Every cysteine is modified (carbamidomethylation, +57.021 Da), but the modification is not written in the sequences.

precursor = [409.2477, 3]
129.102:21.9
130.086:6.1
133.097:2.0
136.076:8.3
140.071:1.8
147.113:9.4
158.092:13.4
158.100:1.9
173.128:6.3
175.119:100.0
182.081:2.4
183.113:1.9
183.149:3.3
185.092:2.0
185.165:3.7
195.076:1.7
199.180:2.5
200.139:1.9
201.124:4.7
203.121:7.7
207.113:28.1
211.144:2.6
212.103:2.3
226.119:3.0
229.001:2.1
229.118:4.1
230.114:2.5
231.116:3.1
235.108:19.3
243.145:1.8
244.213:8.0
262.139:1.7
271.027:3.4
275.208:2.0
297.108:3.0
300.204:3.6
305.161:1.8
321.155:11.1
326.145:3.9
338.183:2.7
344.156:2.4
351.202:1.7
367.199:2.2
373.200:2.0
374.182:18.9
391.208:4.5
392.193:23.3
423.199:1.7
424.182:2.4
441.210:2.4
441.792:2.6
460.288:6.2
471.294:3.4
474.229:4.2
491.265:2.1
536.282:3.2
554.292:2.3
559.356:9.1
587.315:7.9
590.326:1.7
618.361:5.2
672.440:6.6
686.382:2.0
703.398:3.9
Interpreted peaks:
129.102	y1-H2O
130.086	y1-NH3
147.113	y1
212.103	b2-H2O
230.114	b2
275.208	y2
326.145	b3-H2O
344.156	b3
423.199	b4-H2O
424.182	b4-NH3
441.210	b4
441.792	y8 2+
460.288	y4
536.282	b5-H2O
554.292	b5
559.356	y5
672.440	y6
First choice: QTNPLIVANKK
Assignment confidence: 0.99
Modified residues: none; Molecular formula: C54H96N16O16; Theoretical neutral mass: 1224.7190 Da; Error: +1.8 ppm; Bond coverage: 8 of 10; Order taken from the database: Q1-T2, A8-N9

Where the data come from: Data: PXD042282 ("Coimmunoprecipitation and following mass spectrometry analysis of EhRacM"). Species sampled: Entamoeba histolytica HM-1:IMSS. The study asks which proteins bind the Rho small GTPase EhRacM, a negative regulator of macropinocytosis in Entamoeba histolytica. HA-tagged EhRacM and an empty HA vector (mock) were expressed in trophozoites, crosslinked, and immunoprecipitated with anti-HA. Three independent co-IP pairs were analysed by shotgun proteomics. Experimental condition: strain: HM-1:IMSS; material: trophozoites; genotype: empty vector (pEhEx-HA mock); treatment: DSP crosslinking; medium: BIS medium; extract: anti-HA co-immunoprecipitation eluate. Digestion of the proteins employed trypsin. Spectrometer: Orbitrap Fusion Lumos.